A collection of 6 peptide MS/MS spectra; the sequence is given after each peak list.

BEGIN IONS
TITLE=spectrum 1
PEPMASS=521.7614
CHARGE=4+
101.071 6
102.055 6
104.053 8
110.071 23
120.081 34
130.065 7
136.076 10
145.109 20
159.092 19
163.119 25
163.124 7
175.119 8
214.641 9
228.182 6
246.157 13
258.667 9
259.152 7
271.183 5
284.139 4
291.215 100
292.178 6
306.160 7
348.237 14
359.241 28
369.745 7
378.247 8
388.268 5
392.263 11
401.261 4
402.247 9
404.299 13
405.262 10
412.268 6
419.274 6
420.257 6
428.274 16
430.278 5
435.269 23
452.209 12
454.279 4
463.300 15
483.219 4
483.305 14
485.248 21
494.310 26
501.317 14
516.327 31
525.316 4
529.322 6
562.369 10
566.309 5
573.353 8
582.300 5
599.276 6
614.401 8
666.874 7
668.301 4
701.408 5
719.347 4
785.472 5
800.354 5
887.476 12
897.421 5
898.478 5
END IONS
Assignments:
ion	m/z
y1	291.215
y2	419.274
y3	516.327
y3++	258.667
b1	259.152
b3	485.248
b4	582.300
b6	897.421
y2-H2O	401.261
y2-NH3	402.247
imm(Q)	101.071
imm(E)	102.055
imm(M)	104.053
imm(W)	159.092
whole tag	145.109
Proposed peptide: (+144.10)-NPEPWEMVDPTQPQK(+144.10) (99%)
Mods: an iTRAQ 4-plex tag on the N-terminus and an iTRAQ 4-plex tag on K15; Elemental formula: C87[13C]6H142N22[15N]2O28S; Precursor error: -5.9 ppm; Share of listed intensity explained: 34%; Protein: Normal mucosa of esophagus-specific gene 1 protein (Nmes1, Q810Q5)

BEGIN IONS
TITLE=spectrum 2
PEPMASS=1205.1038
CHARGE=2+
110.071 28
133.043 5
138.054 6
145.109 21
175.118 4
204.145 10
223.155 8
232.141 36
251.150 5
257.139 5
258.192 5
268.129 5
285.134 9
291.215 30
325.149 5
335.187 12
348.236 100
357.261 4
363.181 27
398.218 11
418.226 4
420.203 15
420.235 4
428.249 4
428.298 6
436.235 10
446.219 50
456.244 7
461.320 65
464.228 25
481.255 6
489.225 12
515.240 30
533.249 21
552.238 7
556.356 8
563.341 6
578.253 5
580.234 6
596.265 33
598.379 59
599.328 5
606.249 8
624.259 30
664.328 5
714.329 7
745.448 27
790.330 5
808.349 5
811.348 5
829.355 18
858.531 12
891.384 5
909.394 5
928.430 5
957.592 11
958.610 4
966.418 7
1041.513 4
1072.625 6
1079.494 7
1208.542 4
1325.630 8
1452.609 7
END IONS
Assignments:
ion	m/z
y1	291.215
y2	348.236
y3	461.320
y4	598.379
y5	745.448
y6	858.531
y7	957.592
y8	1072.625
b1	232.141
b2	363.181
b3	464.228
b4	624.259
b6	808.349
b7	909.394
b8	966.418
b9	1079.494
b10	1208.542
b12	1452.609
b3-H2O	446.219
b4-H2O	606.249
b6-H2O	790.330
b7-H2O	891.384
a1	204.145
a2	335.187
a3	436.235
a4	596.265
HI-CO internal	223.155
HI internal	251.150
FH-CO internal	257.139
FH internal	285.134
LFH internal	398.218
PSTGL internal	456.244
imm(H)	110.071
imm(C(cam))	133.043
whole tag	145.109
Proposed peptide: (+144.10)-SMTC(+57.02)PSTGLEEDVLFHIGK(+144.10) (99%)
Mods: an iTRAQ 4-plex tag on the N-terminus, carbamidomethylation on C4 and an iTRAQ 4-plex tag on K19; Elemental formula: C99[13C]6H169N25[15N]2O33S2; Precursor error: -1.2 ppm; Share of listed intensity explained: 76%; Protein: 2-oxoglutarate dehydrogenase complex component E1 (Ogdh, Q60597)

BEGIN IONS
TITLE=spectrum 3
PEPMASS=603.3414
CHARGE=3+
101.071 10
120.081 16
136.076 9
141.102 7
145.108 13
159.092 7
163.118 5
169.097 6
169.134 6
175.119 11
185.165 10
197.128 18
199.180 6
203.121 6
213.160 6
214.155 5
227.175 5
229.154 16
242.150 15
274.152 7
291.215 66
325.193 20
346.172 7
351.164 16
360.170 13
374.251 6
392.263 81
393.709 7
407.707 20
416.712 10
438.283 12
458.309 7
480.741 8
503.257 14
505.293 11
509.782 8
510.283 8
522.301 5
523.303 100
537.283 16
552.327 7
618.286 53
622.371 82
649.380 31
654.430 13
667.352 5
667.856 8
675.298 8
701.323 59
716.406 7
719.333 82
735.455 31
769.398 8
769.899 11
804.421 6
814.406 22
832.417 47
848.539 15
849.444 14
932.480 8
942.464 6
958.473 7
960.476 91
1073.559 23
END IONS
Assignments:
ion	m/z
y1	291.215
y2	392.263
y3	523.303
y4	622.371
y5	735.455
y6	848.539
b1	274.152
b3	503.257
b4	618.286
b5	719.333
b6	832.417
b7	960.476
b8	1073.559
y2-H2O	374.251
y3-H2O	505.293
b5-H2O	701.323
b6-H2O	814.406
b7-H2O	942.464
a6	804.421
a7	932.480
LV-CO internal	185.165
LL-CO internal	199.180
LV internal	213.160
LQ-CO internal	214.155
LL internal	227.175
LQ internal	242.150
imm(Q)	101.071
whole tag	145.108
Proposed peptide: (+144.10)-ETQDTLQLLVMTK(+144.10) (99%)
Mods: an iTRAQ 4-plex tag on the N-terminus and an iTRAQ 4-plex tag on K13; Elemental formula: C73[13C]6H138N18[15N]2O25S; Precursor error: +1.0 ppm; Share of listed intensity explained: 70%; Protein: Tektin-5 (Tekt5, G5E8A8)

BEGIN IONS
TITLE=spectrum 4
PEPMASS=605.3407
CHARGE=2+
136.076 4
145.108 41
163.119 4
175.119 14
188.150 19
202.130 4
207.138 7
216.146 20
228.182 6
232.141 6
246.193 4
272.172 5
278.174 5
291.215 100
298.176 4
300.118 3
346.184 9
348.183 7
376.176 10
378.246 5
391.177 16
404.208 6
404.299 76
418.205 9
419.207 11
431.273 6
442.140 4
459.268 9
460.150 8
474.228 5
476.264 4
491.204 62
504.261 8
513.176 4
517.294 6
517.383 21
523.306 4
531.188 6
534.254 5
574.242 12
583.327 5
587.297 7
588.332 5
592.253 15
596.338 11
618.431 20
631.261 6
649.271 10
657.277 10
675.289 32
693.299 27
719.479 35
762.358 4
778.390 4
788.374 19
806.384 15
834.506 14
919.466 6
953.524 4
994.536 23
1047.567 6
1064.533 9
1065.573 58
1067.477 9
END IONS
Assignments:
ion	m/z
y1	291.215
y2	404.299
y3	517.383
y4	618.431
y5	719.479
y6	834.506
y7	994.536
b1	216.146
b2	376.176
b3	491.204
b4	592.253
b5	693.299
b6	806.384
b7	919.466
b4-H2O	574.242
b5-H2O	675.289
b6-H2O	788.374
a1	188.150
a2	348.183
a6	778.390
precursor-H2O++	596.338
whole tag	145.108
Proposed peptide: (+144.10)-AC(+57.02)DTTILK(+144.10) (99%)
Mods: an iTRAQ 4-plex tag on the N-terminus, carbamidomethylation on C2 and an iTRAQ 4-plex tag on K8; Elemental formula: C46[13C]6H92N12[15N]2O16S; Precursor error: -0.8 ppm; Share of listed intensity explained: 64%; Protein: Sperm-associated microtubule inner protein 4 (Spmip4, Q9D5Y0)

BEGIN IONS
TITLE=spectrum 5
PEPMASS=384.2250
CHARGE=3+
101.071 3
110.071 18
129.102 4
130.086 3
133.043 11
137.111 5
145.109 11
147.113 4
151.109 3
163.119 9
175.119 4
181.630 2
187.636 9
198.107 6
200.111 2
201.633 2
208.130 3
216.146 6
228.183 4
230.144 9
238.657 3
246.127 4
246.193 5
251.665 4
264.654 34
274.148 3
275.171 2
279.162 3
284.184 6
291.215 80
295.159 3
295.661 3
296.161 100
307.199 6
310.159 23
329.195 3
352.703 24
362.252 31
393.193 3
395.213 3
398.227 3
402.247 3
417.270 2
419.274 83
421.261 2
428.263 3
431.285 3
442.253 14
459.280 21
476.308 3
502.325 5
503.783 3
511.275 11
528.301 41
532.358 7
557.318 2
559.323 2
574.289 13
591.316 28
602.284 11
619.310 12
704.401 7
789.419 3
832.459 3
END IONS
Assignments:
ion	m/z
y1	291.215
y2	362.252
y2++	181.630
y3	419.274
y4	532.358
b1++	151.109
b2++	201.633
b3	459.280
b3++	230.144
b4	619.310
b4++	310.159
b6	789.419
b6++	395.213
y3-NH3	402.247
b3-NH3	442.253
b4-NH3	602.284
a3	431.285
a4	591.316
imm(C(cam))	133.043
whole tag	145.109
Proposed peptide: (+144.10)-RTGC(+57.02)IGAK(+144.10) (99%)
Mods: an iTRAQ 4-plex tag on the N-terminus, carbamidomethylation on C4 and an iTRAQ 4-plex tag on K8; Elemental formula: C42[13C]6H87N15[15N]2O13S; Precursor error: -0.0 ppm; Share of listed intensity explained: 48%; Protein: Large ribosomal subunit protein uL5 (Rpl11, Q9CXW4)

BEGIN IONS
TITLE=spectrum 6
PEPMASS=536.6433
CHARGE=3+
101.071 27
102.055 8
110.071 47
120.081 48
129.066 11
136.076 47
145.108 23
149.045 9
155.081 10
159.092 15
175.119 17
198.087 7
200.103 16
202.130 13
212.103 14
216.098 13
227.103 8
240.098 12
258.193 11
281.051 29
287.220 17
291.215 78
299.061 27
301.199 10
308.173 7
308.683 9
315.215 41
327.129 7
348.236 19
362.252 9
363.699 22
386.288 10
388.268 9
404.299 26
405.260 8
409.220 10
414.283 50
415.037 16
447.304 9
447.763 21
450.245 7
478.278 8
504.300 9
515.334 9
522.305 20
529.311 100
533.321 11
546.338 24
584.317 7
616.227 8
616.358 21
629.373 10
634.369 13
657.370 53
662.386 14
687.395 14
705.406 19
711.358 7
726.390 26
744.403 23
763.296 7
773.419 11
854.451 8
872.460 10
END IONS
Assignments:
ion	m/z
y1	291.215
y2	404.299
y4	662.386
b1	258.193
b2	405.260
b3	533.321
b4	634.369
b5	705.406
y2-H2O	386.288
y3-H2O	515.334
y5-NH3	773.419
b4-H2O	616.358
b5-H2O	687.395
imm(Q)	101.071
imm(E)	102.055
imm(F)	120.081
whole tag	145.108
Proposed peptide: (+144.10)-LFQTALQEEIK(+144.10) (99%)
Mods: an iTRAQ 4-plex tag on the N-terminus and an iTRAQ 4-plex tag on K11; Elemental formula: C68[13C]6H122N16[15N]2O21; Precursor error: -5.8 ppm; Share of listed intensity explained: 28%; Protein: Ras GTPase-activating-like protein IQGAP1 (Iqgap1, Q9JKF1)

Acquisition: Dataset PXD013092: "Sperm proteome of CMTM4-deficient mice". Sampled organism(s): Mus musculus. Experimental condition: material: sperm; itraq mix: Cmtm4 knockout and wild type. enzyme=trypsin. Instrument for these spectra: Q Exactive.